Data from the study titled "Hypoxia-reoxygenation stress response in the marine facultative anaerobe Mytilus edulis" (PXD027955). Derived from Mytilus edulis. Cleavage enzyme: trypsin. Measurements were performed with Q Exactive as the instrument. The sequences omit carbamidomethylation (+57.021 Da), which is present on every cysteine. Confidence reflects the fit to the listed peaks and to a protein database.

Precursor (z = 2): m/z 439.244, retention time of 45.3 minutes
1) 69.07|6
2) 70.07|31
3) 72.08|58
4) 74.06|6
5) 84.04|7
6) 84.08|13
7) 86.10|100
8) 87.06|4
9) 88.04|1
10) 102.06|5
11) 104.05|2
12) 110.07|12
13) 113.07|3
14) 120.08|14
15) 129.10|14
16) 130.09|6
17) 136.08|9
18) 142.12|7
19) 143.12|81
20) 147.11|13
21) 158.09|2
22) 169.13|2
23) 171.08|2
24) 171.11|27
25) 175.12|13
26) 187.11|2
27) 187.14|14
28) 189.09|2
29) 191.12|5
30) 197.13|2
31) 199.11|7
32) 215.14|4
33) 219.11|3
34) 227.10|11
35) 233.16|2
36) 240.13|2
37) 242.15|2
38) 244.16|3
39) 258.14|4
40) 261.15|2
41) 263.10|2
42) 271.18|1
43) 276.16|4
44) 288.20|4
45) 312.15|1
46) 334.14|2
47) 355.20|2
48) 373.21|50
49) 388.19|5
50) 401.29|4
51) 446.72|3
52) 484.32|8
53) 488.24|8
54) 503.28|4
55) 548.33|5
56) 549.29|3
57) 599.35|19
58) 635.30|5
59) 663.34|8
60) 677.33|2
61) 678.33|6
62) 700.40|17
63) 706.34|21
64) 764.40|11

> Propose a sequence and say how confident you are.
1. ITDM(ox)IIR - 99%

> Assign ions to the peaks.
immonium L/I: 86.10
y5-CH4SO: 599.35
y6-CH4SO: 700.40
a2: 187.14
y1: 175.12
y6: 764.40
y4-CH4SO: 484.32
y5: 663.34
immonium T: 74.06
y4: 548.33
b2: 215.14
y3: 401.29
y2: 288.20
y1-NH3: 158.09
b2-H2O: 197.13
immonium M: 104.05
immonium D: 88.04
y2-NH3: 271.18
b3-H2O: 312.15

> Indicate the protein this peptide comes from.
Medium-chain acyl-CoA ligase ACSF2, mitochondrial (MEDL_16277, A0A8S3R3R6), residues 1155 to 1161 (shared; other genes: 1).

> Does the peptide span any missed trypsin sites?
No missed sites.

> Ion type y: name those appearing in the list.
y1, y2, y3, y4, y5 and y6.